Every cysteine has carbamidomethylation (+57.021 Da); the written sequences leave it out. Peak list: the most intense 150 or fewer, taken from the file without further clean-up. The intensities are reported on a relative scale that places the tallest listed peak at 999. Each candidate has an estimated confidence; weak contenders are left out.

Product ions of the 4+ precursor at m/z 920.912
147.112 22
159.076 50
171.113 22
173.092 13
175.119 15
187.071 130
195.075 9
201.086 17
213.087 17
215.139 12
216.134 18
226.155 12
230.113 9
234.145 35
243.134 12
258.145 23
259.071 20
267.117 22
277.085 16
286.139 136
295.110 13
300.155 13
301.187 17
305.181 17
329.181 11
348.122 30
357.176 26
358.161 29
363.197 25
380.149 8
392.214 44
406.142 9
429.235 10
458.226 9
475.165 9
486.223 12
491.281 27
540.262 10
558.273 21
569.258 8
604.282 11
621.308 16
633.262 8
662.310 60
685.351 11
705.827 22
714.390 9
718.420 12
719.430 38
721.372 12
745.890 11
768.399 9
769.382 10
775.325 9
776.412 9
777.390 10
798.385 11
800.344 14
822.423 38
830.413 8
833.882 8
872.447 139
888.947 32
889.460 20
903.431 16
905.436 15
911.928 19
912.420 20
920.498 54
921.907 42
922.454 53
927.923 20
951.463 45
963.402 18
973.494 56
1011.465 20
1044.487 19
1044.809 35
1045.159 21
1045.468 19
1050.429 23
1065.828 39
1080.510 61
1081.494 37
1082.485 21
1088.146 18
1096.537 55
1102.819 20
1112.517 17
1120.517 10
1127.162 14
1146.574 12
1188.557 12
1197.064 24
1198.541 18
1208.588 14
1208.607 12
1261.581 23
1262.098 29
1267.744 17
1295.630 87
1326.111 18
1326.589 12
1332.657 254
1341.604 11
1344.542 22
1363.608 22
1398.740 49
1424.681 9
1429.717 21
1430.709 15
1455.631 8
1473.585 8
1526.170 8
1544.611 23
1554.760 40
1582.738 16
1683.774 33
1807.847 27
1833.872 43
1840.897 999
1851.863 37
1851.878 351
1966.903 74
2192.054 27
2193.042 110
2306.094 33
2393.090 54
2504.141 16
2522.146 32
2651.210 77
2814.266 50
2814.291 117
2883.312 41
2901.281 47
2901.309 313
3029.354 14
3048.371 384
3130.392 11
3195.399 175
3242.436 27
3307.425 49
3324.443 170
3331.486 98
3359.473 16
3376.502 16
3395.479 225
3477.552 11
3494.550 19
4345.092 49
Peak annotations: 147.112 is y1 +K; 234.145 is y2 +S; 305.181 is y3 +A; 392.214 is y4 +S; 491.281 is y5 +V; 721.372 is y7 +TE; 822.423 is y8 +T; 951.463 is y9 +E; 1080.510 is y10 +E; 1208.588 is y11 +K; 1295.630 is y12 +S; 1424.681 is y13 +E; 1582.738 is y15 +GT; 1683.774 is y16 +T; 1851.878 is y18 +PA; 1966.903 is y19 +D; 2192.054 is y21 +PK; 1096.537 is y21 2+; 2306.094 is y22 +N; 1197.064 is y23 2+ +S; 798.385 is y23 3+; 2522.146 is y24 +E; 1261.581 is y24 2+; 2651.210 is y25 +E; 1326.111 is y25 2+; 2814.291 is y26 +Y; 2901.309 is y27 +S; 3048.371 is y28 +F; 3195.399 is y29 +M(ox); 3324.443 is y30 +E; 3395.479 is y31 +A; 3494.550 is y32 +V; 187.071 is b2 +GE; 286.139 is b3 +V; 357.176 is b4 +A; 486.223 is b5 +E; 633.262 is b6 +M(ox); 216.134 is y2-H2O; 833.882 is y16-NH3 2+; 1833.872 is y18-H2O; 1188.557 is y23-NH3 2+; 2504.141 is y24-H2O; 2883.312 is y27-H2O; 3307.425 is y30-NH3; 3331.486 is y31-CH4SO; 3477.552 is y32-NH3; 569.258 is b6-CH4SO; 159.076 is a2; 258.145 is a3; 329.181 is a4; 458.226 is a5; 171.113 is int. VA; 173.092 is int. AT; 201.086 is int. AE; 213.087 is int. DP; 226.155 is int. PK; 230.113 is int. ATG; 267.117 is int. M(ox)F-CO; 277.085 is int. EM(ox); 295.110 is int. M(ox)F; 300.155 is int. EVA; 348.122 is int. AEM(ox)
Rank 1: GEVAEM(ox)FSYEESNPKDPATGTESKEETTEVSASK, 0.99
Modifications: oxidation on M6
Formula: C153H238N38O65S
Bonds covered: 28 of 33
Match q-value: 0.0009
Protein match: Minor histocompatibility antigen H13 (I79_008888, G3HEA9)
Residues: 297-330
Protein's organism: Cricetulus griseus
Measured neutral mass: 3679.619 Da
Residues whose order the peaks leave open: G1-E2, P14-K15, P17-A18, G20-T21, T28-E29

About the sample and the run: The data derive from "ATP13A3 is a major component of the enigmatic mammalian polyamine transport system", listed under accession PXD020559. Organism(s): Cricetulus griseus. The sample: strain: CHO cells; material: cells; extract: membrane fraction. The protease here was trypsin. Which instrument? Q Exactive HF. Peaks come from MaxQuant's processed lists, in which most multiply charged fragments are given as 1+.